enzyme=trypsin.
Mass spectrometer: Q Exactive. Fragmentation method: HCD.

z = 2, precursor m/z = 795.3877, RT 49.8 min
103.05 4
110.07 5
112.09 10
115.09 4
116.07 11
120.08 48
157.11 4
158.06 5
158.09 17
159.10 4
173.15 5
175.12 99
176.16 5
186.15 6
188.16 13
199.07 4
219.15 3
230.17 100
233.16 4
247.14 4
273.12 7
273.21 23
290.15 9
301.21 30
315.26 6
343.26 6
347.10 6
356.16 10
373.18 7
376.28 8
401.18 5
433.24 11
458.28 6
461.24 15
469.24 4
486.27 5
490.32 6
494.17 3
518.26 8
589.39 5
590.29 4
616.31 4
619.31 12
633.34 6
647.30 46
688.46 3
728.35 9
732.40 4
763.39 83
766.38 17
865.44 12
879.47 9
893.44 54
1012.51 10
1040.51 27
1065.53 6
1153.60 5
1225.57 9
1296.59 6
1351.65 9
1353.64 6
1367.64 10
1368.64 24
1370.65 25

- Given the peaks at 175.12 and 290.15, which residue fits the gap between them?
  Gap: 115.03 | Match: aspartate (D) | Residue mass: 115.03

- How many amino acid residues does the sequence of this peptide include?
  Residue count: 11.

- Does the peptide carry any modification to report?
  Yes, the following: a TMT 6/10/11-plex tag on the N-terminus, carbamidomethylation on C2 and oxidation on M9.

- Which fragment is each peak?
  175.12 y1 +R, 290.15 y2 +D, 301.21 b1 +(+229.16)-A, 461.24 b2 +C(+57.02), 518.26 b3 +G, 647.30 b4 +E, 893.44 b6 +FV, 1040.51 b7 +F, 1153.60 b8 +L, 157.11 y1-H2O, 158.09 y1-NH3, 273.12 y2-NH3, 373.18 y3-CH4SO, 486.27 y4-CH4SO, 633.34 y5-CH4SO, 732.40 y6-CH4SO, 879.47 y7-CH4SO, 1065.53 y9-CH4SO, 1225.57 y10-CH4SO, 1351.65 b10-CH4SO, 273.21 a1, 433.24 a2, 619.31 a4, 865.44 a6, 1012.51 a7, 763.39 precursor-CH4SO^2+, 219.15 FV-CO internal, 247.14 FV internal, 347.10 C(+57.02)GE internal, 494.17 C(+57.02)GEF internal, 112.09 R-NH3 immonium, 120.08 F immonium, 230.17 tag ion

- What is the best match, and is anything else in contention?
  {"(+229.16)-AC(+57.02)GEFVFLM(+15.99)DR": "very high"}

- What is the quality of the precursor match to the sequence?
  +1.7 ppm, based on a calculated m/z of 795.3863.